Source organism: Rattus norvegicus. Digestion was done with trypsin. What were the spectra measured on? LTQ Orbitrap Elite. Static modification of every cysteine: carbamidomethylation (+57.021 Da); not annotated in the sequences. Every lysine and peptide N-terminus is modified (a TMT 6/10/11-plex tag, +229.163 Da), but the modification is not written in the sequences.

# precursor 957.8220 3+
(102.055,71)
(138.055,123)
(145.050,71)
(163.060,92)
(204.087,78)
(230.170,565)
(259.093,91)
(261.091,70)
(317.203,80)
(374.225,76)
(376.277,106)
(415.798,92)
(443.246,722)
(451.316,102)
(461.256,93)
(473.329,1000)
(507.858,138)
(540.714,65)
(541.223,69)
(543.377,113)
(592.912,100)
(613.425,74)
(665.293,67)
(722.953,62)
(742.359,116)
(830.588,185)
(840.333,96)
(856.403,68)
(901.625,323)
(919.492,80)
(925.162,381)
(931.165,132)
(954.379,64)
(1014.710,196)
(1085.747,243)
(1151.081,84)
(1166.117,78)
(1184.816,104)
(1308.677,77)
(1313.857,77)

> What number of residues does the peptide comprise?
Peptide length = 21 residues.

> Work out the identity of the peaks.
[(376.277, "y1 +K"), (473.329, "y2 +P"), (830.588, "y3 +K"), (415.798, "y3 2+"), (901.625, "y4 +A"), (451.316, "y4 2+"), (1014.710, "y5 +L"), (507.858, "y5 2+"), (1085.747, "y6 +A"), (543.377, "y6 2+"), (1184.816, "y7 +V"), (592.912, "y7 2+"), (1313.857, "y8 +E"), (722.953, "y9 2+ +M"), (1166.117, "y18 2+"), (317.203, "b1 +S"), (374.225, "b2 +G"), (541.223, "b3 +S[Phospho]"), (840.333, "b6 +PSD"), (954.379, "b7 +N"), (443.246, "b3-H3PO4"), (742.359, "b6-H3PO4"), (856.403, "b7-H3PO4"), (1151.081, "b19-H3PO4 2+"), (925.162, "p-H3PO4 3+"), (259.093, "internal-EE"), (261.091, "internal-EM"), (613.425, "internal-ALAK"), (102.055, "E immonium"), (230.170, "intact tag")]

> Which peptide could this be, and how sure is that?
SGS[Phospho]PSDNSGAEEMEVALAKPK
Certainty: 0.98

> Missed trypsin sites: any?
No missed cleavages.